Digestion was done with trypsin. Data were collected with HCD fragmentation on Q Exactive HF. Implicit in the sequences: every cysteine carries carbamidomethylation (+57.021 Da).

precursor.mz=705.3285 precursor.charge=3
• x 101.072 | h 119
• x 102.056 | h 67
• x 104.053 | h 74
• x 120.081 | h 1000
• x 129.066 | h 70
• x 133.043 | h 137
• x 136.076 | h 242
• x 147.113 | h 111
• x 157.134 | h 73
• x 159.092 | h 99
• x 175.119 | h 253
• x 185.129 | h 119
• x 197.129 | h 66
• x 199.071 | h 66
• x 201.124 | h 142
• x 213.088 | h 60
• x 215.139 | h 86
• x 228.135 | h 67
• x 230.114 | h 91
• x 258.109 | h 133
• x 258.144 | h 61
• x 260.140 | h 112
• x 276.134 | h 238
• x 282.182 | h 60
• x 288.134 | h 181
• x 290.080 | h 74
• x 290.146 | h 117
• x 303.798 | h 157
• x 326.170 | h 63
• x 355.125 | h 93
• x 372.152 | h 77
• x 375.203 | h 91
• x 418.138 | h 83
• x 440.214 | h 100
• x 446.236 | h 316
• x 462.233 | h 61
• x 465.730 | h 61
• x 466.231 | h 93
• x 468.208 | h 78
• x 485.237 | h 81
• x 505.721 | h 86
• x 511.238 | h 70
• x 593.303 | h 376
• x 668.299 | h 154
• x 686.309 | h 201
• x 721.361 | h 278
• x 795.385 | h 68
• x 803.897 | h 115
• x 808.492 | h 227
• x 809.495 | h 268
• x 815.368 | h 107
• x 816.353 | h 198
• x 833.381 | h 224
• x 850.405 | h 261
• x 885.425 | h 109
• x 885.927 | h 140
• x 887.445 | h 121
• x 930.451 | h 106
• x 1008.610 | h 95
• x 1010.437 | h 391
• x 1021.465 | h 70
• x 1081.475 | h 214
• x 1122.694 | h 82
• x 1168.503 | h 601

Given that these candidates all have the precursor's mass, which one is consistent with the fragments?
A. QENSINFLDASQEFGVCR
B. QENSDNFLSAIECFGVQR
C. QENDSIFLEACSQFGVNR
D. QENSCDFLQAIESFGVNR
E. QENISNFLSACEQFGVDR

QENISNFLSACEQFGVDR, candidate E. Tally of matched b and y ions: 6 for A, 3 for B, 3 for C, 3 for D and 16 for E.

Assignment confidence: 0.99
Fragment matches:
* 175.119 = y1
* 290.146 = y2
* 446.236 = y4
* 593.303 = y5
* 721.361 = y6
* 850.405 = y7
* 1010.437 = y8
* 505.721 = y8^2+
* 1081.475 = y9
* 1168.503 = y10
* 815.368 = y14^2+
* 258.109 = b2
* 372.152 = b3
* 485.237 = b4
* 686.309 = b6
* 833.381 = b7
* 355.125 = b3-17
* 468.208 = b4-17
* 668.299 = b6-18
* 816.353 = b7-17
* 101.072 = a1
* 230.114 = a2
* 201.124 = int IS
* 228.135 = int NI
* 276.134 = int QF
* 290.080 = int CE
* 375.203 = int NFL
* 418.138 = int CEQ
* 462.233 = int ISNF
* 102.056 = immonium E
* 120.081 = immonium F
* 133.043 = immonium C(cam)